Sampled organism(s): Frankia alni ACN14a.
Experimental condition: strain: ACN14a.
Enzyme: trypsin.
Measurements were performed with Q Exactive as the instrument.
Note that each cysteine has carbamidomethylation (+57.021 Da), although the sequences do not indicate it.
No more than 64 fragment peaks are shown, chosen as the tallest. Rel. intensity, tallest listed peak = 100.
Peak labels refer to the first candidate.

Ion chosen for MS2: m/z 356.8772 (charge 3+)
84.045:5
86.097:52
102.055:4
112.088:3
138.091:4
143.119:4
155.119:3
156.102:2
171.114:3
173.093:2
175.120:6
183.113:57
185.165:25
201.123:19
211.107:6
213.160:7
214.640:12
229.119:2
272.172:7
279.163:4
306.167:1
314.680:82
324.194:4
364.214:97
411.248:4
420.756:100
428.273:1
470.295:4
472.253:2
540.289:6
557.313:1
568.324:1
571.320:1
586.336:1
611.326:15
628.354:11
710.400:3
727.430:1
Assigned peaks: 175.12 y1 +R, 272.17 y2 +P, 428.27 y3 +R, 214.64 y3 2+, 557.31 y4 +E, 279.16 y4 2+, 628.35 y5 +A, 314.68 y5 2+, 727.43 y6 +V, 364.21 y6 2+, 420.76 y7 2+ +L, 470.30 y8 2+ +V, 229.12 b2 +EV, 411.25 y3-NH3, 540.29 y4-NH3, 611.33 y5-NH3, 306.17 y5-NH3 2+, 710.40 y6-NH3, 211.11 b2-H2O, 324.19 b3-H2O, 102.06 a1, 201.12 a2, 143.12 internal VA-CO, 171.11 internal VA, 185.17 internal VL-CO, 213.16 internal VL, 84.05 imm(E-H2O), 86.10 imm(L/I), 112.09 imm(R-NH3)
Candidate: EVLVAERPR (confidence 99%)
Calculated mass: 1067.6087 Da; Error: +1.0 ppm; Bond coverage: 8 of 8; Source protein: Molecular chaperone Hsp18 (Small heat shock protein) (Hsp18, Q0RIJ5); Observed mass: 1067.610 Da